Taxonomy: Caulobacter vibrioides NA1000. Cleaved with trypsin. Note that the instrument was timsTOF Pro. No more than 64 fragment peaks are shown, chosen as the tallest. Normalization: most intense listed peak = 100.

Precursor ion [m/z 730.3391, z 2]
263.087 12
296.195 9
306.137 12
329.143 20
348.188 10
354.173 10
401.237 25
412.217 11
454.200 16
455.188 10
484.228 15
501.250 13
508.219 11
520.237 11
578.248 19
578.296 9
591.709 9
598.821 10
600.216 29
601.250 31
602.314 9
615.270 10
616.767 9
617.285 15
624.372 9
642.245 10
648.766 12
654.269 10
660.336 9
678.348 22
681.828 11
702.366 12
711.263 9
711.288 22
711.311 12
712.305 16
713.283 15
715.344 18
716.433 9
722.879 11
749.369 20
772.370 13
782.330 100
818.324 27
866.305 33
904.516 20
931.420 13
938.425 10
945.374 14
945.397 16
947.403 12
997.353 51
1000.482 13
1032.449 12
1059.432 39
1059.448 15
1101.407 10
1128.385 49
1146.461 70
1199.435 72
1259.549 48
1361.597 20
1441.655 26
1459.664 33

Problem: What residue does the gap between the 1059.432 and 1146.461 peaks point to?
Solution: The gap is 87.029, which matches serine (S), residue mass 87.032.

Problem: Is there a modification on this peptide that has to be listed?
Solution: None to report.

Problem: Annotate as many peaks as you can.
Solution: 782.330 (y7), 1146.461 (y10), 1259.549 (y11), 1059.432 (y9), 1459.664 (prec), 401.237 (b4), 711.288 (y6), 678.348 (b6), 749.369 (b7), 945.397 (y8), 1000.482 (b10), 654.269 (y5), 296.195 (b3-H2O), 660.336 (b6-H2O)

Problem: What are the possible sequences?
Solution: VTLSNYAGGHMFY
Confidence: high, 99%

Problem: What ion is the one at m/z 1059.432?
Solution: m/z 1059.432: y9, the last 9 residues (NYAGGHMFY), charge 1+.

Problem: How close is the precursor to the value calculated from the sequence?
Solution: The theoretical m/z is 730.3374, which gives an error of +2.4 ppm.

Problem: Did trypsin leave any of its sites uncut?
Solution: No missed sites.